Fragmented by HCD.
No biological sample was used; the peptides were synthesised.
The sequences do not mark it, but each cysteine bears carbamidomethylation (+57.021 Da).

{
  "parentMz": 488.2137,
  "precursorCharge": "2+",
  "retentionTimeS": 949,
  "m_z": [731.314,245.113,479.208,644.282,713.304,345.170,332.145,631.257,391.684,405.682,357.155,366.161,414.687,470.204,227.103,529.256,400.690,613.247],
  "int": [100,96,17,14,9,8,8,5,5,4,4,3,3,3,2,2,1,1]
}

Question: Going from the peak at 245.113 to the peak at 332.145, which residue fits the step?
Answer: The interval measures 87.032 and matches serine (S), residue mass 87.032.

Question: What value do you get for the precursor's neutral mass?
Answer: Multiplying (m/z − 1.00728) by 2 gives a neutral mass of 974.413 Da.

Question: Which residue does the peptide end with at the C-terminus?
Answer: E, glutamate.

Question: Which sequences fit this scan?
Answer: RGMPSDSPE (prob. 99%)

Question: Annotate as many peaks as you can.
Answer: 731.314 [b7], 245.113 [y2], 479.208 [precursor-H2O++], 644.282 [b6], 713.304 [b7-H2O], 345.170 [b3], 332.145 [y3], 631.257 [y6], 405.682 [b8-H2O++], 357.155 [b7-H2O++], 366.161 [b7++], 414.687 [b8++], 227.103 [y2-H2O], 529.256 [b5], 613.247 [y6-H2O]